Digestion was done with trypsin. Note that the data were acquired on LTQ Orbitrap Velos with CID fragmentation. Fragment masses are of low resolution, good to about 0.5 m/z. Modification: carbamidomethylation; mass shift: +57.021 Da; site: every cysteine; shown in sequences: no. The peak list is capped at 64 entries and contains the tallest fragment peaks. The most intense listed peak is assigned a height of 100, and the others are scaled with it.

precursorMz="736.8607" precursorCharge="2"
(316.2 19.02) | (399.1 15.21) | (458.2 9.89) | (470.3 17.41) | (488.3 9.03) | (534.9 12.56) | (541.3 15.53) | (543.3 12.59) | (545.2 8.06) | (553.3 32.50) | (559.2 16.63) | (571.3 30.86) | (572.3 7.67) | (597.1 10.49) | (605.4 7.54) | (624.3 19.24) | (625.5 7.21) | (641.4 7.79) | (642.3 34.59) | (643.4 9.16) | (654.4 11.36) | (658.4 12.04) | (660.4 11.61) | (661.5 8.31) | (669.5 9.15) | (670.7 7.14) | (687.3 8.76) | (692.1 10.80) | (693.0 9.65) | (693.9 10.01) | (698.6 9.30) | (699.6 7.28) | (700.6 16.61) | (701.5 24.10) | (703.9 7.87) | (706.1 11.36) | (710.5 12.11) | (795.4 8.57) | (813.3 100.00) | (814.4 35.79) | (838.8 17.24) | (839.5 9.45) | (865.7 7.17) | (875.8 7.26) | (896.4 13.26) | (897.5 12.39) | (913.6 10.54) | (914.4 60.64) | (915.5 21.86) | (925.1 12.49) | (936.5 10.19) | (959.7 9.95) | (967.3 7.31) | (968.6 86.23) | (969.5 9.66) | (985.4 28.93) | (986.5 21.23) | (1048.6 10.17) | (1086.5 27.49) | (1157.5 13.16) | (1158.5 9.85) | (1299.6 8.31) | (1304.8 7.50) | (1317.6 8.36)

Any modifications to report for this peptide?
Nope.

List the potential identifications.
APFATATPNGFELH
Confidence: almost certain, 99%

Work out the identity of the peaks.
y7 at 813.3 | y8 at 914.4 | y7 isotope at 814.4 | b7-H2O at 642.3 | y9 at 985.4 | y10 at 1086.5 | y13++ at 701.5 | y8 isotope at 915.5 | y9 isotope at 986.5 | b3 at 316.2 | b5-H2O at 470.3 | b6 at 559.2 | b6-H2O at 541.3 | y8-H2O at 896.4 | y11 at 1157.5 | b7 at 660.4 | y11 isotope at 1158.5 | b7-H2O isotope at 643.4 | b5 at 488.3 | y7-H2O at 795.4 | b13 at 1317.6 | b13-H2O at 1299.6 | y4 at 545.2 | y12 at 1304.8 | y9-H2O at 967.3

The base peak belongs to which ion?
Ion: y7. m/z: 813.3. Corresponds to the last 7 residues (PNGFELH), charge 1+.